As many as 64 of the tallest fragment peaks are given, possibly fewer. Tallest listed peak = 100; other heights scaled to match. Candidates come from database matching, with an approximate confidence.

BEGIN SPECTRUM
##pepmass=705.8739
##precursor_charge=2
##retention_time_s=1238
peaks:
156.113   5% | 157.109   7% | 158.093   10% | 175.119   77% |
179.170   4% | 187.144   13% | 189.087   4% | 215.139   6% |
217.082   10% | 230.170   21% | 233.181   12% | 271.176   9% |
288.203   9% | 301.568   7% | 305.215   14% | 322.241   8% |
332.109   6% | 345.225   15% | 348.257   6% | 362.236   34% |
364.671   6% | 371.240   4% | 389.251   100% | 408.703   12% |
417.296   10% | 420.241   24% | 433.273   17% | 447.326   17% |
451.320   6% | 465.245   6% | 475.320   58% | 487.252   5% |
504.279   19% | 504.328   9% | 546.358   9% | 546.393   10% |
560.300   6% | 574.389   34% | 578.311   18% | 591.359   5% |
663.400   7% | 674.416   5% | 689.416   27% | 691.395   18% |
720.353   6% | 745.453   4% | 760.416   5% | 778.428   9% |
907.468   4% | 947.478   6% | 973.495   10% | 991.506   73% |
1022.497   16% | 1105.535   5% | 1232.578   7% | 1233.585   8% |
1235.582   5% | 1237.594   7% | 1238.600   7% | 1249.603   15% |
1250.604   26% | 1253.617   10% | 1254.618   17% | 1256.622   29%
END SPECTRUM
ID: (+304.21)-DGTISEDTIR [0.99]
Elemental formula: C52[13C]7H100N14[15N]2O23; Error: +0.7 ppm; Backbone bonds with an ion: 8 of 9; Protein: Tumor susceptibility gene 101 protein (Tsg101, Q6IRE4); Protein's organism: Rattus norvegicus; Observed mass: 1409.733 Da; Residues whose order the peaks leave open: G2-T3
Annotation: 175.119 y1, 288.203 y2, 389.251 y3, 504.279 y4, 720.353 y6, 991.506 y9, 420.241 b1, 578.311 b3, 691.395 b4, 778.428 b5, 907.468 b6, 1022.497 b7, 157.109 y1-H2O, 158.093 y1-NH3, 271.176 y2-NH3, 371.240 y3-H2O, 487.252 y4-NH3, 973.495 y9-H2O, 560.300 b3-H2O, 760.416 b5-H2O, 1105.535 b8-H2O, 663.400 a4, 187.144 int. TI-CO, 189.087 int. SE-CO, 215.139 int. TI, 217.082 int. SE, 332.109 int. SED, 305.215 tag ion

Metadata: Origin (species): Rattus norvegicus. Conditions of this sample: material: whole brain. The protease used was trypsin. Instrument used: Orbitrap Fusion. Fragmentation used: HCD.